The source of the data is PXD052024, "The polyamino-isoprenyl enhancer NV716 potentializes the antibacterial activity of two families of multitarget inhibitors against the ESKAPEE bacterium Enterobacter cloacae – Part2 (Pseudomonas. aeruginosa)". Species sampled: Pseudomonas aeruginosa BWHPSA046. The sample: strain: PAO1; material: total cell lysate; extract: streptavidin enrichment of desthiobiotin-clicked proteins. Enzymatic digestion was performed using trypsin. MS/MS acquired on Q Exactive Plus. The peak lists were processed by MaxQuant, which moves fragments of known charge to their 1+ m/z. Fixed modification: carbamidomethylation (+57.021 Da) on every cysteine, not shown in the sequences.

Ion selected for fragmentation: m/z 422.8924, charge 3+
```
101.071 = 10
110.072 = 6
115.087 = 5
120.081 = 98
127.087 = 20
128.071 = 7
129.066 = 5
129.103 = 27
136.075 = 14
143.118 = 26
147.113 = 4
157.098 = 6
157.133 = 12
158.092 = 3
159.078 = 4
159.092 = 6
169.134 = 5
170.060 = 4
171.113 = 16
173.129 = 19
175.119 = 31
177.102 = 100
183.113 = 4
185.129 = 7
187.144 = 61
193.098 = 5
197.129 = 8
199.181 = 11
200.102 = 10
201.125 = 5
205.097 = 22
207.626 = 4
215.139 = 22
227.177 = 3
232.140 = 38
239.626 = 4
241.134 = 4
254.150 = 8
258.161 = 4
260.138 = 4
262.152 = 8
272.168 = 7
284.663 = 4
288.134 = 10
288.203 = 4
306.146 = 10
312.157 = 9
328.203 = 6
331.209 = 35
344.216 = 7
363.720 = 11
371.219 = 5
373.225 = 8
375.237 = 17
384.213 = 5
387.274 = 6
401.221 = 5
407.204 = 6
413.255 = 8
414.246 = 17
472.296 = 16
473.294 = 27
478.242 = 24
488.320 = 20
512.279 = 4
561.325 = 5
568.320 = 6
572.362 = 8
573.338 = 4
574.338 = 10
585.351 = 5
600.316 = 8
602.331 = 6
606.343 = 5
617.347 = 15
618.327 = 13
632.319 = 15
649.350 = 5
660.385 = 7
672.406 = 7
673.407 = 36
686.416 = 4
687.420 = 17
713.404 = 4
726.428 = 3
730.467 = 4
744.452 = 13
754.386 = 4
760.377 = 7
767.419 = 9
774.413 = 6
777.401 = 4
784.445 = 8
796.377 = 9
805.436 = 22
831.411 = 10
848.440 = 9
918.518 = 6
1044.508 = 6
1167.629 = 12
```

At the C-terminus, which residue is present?
Arginine [R].

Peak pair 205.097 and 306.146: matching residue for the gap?
The residue matching the gap of 101.049 is threonine (T), residue mass 101.048.

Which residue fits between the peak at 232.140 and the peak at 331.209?
That is a gap of 99.069, so it matches valine (V) (residue mass 99.068).

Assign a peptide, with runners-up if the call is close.
GFTLAQK(+43.01)M(+15.99)VGR
Estimated confidence: 90%

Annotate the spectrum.
175.119,y(1)
232.140,y(2)
331.209,y(3)
478.242,y(4)
239.626,y(4)²⁺
649.350,y(5)
777.401,y(6)
848.440,y(7)
205.097,b(2)
306.146,b(3)
618.327,b(6)
158.092,y(1)-NH3
414.246,y(4)-CH4SO
207.626,y(4)-CH4SO²⁺
585.351,y(5)-CH4SO
632.319,y(5)-NH3
713.404,y(6)-CH4SO
760.377,y(6)-NH3
784.445,y(7)-CH4SO
831.411,y(7)-NH3
288.134,b(3)-H2O
401.221,b(4)-H2O
600.316,b(6)-H2O
177.102,a(2)
101.071,immonium Q
120.081,immonium F

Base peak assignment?
m/z 177.102 = a(2); the first 2 residues (GF), charge 1+, minus CO.